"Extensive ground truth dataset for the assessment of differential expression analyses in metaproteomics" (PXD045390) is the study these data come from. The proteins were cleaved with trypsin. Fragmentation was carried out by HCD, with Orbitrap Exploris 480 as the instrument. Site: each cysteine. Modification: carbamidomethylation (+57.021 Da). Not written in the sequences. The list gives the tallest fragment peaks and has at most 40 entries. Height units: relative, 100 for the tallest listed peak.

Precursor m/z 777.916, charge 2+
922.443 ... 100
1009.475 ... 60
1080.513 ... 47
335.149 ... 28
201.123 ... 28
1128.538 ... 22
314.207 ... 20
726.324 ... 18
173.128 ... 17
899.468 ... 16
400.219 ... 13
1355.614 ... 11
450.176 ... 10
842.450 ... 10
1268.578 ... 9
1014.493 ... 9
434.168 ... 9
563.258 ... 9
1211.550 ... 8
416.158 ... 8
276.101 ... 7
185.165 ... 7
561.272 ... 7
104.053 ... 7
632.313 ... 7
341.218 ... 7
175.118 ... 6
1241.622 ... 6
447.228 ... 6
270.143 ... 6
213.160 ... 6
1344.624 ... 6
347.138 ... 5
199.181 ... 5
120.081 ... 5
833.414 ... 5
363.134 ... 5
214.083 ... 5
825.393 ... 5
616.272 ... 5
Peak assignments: {"y1": 175.118, "y5": 447.228, "y6": 561.272, "y7": 632.313, "y9": 842.450, "y10": 899.468, "y11": 1014.493, "y12": 1128.538, "y13": 1241.622, "b2": 201.123, "b3": 314.207, "a2": 173.128, "int LIN": 341.218}
Best match: TVLINDGPLANGASGR - 0.99
Modifications: none
Chemical formula: C65H111N21O23
Monoisotopic mass: 1553.8162 Da
Measured neutral mass: 1553.817 Da
Residues whose order the peaks leave open: T1-V2, P8-L9, G12-G15
Apparently also in the isolation window: LSSGMASPVYIDCR, charge 2, m/z 778.36; its peaks: y2 335.149, y3 450.176, y4 563.258, y5 726.324, y6 825.393, y7 922.443, y8 1009.475, y9 1080.513, y10 1211.550, y11 1268.578, y12 1355.614